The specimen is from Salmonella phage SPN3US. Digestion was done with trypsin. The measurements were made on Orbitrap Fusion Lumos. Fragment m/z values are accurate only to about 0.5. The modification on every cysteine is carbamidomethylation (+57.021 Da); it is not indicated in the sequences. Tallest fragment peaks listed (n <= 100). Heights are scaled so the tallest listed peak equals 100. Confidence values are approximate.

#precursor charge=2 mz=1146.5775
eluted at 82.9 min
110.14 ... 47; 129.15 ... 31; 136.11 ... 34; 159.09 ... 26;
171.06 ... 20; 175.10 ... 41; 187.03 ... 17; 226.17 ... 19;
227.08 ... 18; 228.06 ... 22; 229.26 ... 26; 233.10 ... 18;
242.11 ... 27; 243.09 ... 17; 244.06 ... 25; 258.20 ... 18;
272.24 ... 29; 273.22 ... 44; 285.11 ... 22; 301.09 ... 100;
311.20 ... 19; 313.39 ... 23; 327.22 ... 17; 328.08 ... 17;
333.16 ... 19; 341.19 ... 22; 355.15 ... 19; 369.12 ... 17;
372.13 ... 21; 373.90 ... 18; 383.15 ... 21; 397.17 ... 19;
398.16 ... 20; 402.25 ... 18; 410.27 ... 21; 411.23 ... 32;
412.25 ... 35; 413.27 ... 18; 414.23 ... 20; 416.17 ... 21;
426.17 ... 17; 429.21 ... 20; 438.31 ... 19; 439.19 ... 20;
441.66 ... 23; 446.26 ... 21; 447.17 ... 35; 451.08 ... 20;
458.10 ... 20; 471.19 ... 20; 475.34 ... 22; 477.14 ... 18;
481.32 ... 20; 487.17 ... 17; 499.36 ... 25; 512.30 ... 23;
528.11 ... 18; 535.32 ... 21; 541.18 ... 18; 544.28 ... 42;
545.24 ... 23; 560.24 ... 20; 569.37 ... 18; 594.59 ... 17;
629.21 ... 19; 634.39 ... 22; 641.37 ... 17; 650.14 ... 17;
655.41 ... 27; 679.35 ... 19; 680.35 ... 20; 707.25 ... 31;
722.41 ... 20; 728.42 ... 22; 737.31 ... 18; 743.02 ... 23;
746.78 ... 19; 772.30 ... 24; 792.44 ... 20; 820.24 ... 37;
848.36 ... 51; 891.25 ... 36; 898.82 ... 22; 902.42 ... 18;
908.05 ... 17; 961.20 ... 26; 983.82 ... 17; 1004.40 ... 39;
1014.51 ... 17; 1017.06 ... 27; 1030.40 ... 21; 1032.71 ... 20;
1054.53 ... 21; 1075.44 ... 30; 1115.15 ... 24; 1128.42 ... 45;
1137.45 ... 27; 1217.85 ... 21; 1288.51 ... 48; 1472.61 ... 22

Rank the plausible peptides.
HYQDYLALAQQISAEDISAR (0.90)

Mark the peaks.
[(136.11, "imm. Y"), (175.10, "y1"), (228.06, "y2-H2O"), (273.22, "a2"), (301.09, "b2"), (333.16, "y3"), (411.23, "b3-H2O"), (429.21, "b3"), (446.26, "y4"), (544.28, "b4"), (707.25, "b5"), (820.24, "b6"), (848.36, "y8"), (891.25, "b7"), (1004.40, "b8"), (1075.44, "b9"), (1137.45, "prec-H2O++"), (1288.51, "y12"), (1472.61, "y14")]

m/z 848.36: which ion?
At m/z 848.36: y8, corresponding to the last 8 residues (SAEDISAR), charge 1+.